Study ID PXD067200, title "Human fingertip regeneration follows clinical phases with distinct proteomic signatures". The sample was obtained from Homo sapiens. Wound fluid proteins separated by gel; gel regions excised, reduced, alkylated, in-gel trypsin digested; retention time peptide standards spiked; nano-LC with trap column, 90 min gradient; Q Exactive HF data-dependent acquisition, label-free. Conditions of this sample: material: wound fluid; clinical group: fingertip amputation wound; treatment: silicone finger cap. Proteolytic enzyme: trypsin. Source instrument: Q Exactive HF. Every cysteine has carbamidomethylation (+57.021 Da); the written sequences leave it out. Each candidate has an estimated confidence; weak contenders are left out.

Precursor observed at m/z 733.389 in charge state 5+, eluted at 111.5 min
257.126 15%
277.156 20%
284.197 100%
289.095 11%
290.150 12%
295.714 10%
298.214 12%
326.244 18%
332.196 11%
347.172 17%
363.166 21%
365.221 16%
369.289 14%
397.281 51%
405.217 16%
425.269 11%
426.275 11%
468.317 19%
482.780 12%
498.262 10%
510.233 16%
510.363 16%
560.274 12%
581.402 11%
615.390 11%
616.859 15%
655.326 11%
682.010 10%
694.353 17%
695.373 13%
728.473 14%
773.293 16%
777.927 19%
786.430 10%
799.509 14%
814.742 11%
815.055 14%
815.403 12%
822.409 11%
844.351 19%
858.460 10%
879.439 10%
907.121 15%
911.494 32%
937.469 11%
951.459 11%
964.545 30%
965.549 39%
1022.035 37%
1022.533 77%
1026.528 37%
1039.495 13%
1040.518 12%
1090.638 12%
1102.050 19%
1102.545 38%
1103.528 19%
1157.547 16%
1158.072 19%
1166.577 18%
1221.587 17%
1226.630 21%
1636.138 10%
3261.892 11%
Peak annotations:
ion	m/z
y(3)	365.221
y(8)	937.469
y(17)(2+)	1022.533
y(18)(2+)	1102.545
y(19)(2+)	1166.577
b(3)	284.197
b(4)	397.281
b(5)	510.363
b(6)	581.402
b(7)	728.473
b(8)	799.509
b(10)	1090.638
y(19)-17(2+)	1158.072
y(20)-18(2+)	1221.587
a(4)	369.289
int(AFA)	290.150
int(LIA)	298.214
int(LVL)	326.244
int(IAF)	332.196
int(FAQ)	347.172
int(AQY)	363.166
int(QYL)	405.217
int(FAQY)	510.233
Possible identities: {"ALVLIAFAQYLQQCPFEDHVK[+42.0470]LVNEVTEFAK": "very low, 35%"}
Neutral mass: 3661.909 Da